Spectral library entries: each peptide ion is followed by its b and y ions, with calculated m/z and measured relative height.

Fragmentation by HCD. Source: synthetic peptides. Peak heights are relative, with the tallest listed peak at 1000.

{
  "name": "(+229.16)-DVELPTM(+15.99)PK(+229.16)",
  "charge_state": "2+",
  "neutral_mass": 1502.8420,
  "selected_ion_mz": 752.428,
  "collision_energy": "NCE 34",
  "peaks": {"345.197": [480, "b1"], "376.276": [160, "y1"], "409.736": [20, "y5²⁺"], "444.266": [230, "b2"], "473.328": [720, "y2"], "573.308": [1000, "b3"], "620.364": [30, "y3"], "686.392": [710, "b4"], "783.445": [30, "b5"], "818.464": [210, "y5"], "884.493": [90, "b6"], "931.548": [30, "y6"], "1031.528": [30, "b7"], "1060.591": [20, "y7"], "1159.659": [20, "y8"]}
}

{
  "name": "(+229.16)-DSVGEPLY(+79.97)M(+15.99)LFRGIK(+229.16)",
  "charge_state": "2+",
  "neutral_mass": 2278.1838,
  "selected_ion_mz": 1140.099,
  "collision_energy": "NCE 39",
  "peaks": {"345.197": [710, "b1"], "376.276": [350, "y1"], "432.229": [550, "b2"], "489.360": [40, "y2"], "531.298": [430, "b3"], "546.381": [290, "y3"], "588.319": [340, "b4"], "702.482": [100, "y4"], "717.362": [1000, "b5"], "781.922": [80, "y10²⁺"], "814.414": [80, "b6"], "849.551": [100, "y5"], "867.412": [20, "b12²⁺"], "874.954": [20, "y12²⁺"], "927.498": [120, "b7"], "952.465": [20, "b14²⁺"], "962.635": [70, "y6"], "968.004": [60, "y14²⁺"], "1109.670": [10, "y7"], "1170.528": [40, "b8"]}
}

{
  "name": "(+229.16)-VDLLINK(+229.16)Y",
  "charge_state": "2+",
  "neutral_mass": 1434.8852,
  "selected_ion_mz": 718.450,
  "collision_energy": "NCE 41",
  "peaks": {"329.239": [180, "b1"], "444.266": [1000, "b2"], "539.339": [180, "y2"], "557.350": [600, "b3"], "627.913": [30, "b7²⁺"], "653.382": [340, "y3"], "670.434": [690, "b4"], "766.466": [220, "y4"], "783.518": [220, "b5"], "879.550": [120, "y5"], "897.561": [120, "b6"], "992.634": [130, "y6"], "1107.661": [100, "y7"]}
}

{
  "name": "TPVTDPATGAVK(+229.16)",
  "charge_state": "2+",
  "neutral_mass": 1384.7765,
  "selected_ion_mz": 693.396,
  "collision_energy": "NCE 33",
  "peaks": {"199.108": [240, "b2"], "298.176": [250, "b3"], "376.276": [280, "y1"], "399.224": [50, "b4"], "436.774": [50, "y7²⁺"], "475.344": [90, "y2"], "514.251": [250, "b5"], "546.381": [60, "y3"], "603.403": [240, "y4"], "642.872": [40, "y11²⁺"], "704.450": [220, "y5"], "775.488": [90, "y6"], "872.540": [1000, "y7"], "987.567": [160, "y8"], "1088.615": [150, "y9"]}
}

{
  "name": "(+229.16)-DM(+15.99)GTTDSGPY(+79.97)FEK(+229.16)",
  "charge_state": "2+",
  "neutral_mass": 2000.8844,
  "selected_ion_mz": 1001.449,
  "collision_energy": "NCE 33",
  "peaks": {"345.197": [920, "b1"], "376.276": [1000, "y1"], "492.233": [160, "b2"], "505.318": [250, "y2"], "549.254": [70, "b3"], "650.302": [130, "b4"], "652.387": [280, "y3"], "751.349": [100, "b5"], "866.376": [800, "b6"], "895.416": [30, "y4"], "992.469": [1000, "y5"], "1010.430": [120, "b8"], "1049.491": [390, "y6"], "1136.523": [800, "y7"], "1251.550": [90, "y8"], "1352.597": [100, "y9"], "1453.645": [30, "y10"], "1510.666": [50, "y11"], "1657.702": [30, "y12"]}
}

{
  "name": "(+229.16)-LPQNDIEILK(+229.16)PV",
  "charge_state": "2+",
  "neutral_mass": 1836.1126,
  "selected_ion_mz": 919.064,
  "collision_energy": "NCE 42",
  "peaks": {"215.139": [100, "y2"], "343.254": [1000, "b1"], "440.307": [40, "b2"], "568.366": [80, "b3"], "572.397": [270, "y3"], "682.409": [40, "b4"], "685.481": [220, "y4"], "797.435": [400, "b5"], "798.565": [120, "y5"], "811.998": [110, "b10²⁺"], "910.520": [100, "b6"], "927.608": [90, "y6"], "1039.562": [300, "b7"], "1040.692": [40, "y7"], "1152.646": [140, "b8"], "1155.719": [30, "y8"], "1265.730": [80, "b9"], "1494.873": [40, "y11"]}
}

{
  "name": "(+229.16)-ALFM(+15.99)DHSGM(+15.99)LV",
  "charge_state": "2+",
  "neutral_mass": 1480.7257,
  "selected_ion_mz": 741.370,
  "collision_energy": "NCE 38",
  "peaks": {"231.170": [159, "y2"], "301.207": [349, "b1"], "378.206": [48, "y3"], "414.291": [444, "b2"], "480.744": [508, "b6²⁺"], "522.259": [16, "y5"], "524.260": [492, "b7²⁺"], "552.771": [1000, "b8²⁺"], "561.360": [365, "b3"], "626.289": [524, "b9²⁺"], "659.318": [79, "y6"], "682.831": [32, "b10²⁺"], "708.395": [127, "b4"], "774.345": [16, "y7"], "823.422": [365, "b5"], "960.481": [79, "b6"]}
}

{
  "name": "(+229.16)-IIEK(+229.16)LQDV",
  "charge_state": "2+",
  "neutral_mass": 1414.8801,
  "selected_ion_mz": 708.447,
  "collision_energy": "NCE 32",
  "peaks": {"343.254": [230, "b1"], "361.172": [10, "y3"], "456.338": [80, "b2"], "471.823": [120, "b4²⁺"], "528.365": [150, "b5²⁺"], "585.381": [80, "b3"], "592.394": [290, "b6²⁺"], "649.908": [1000, "b7²⁺"], "831.514": [50, "y5"], "960.556": [60, "y6"], "1055.723": [10, "b5"], "1073.640": [140, "y7"]}
}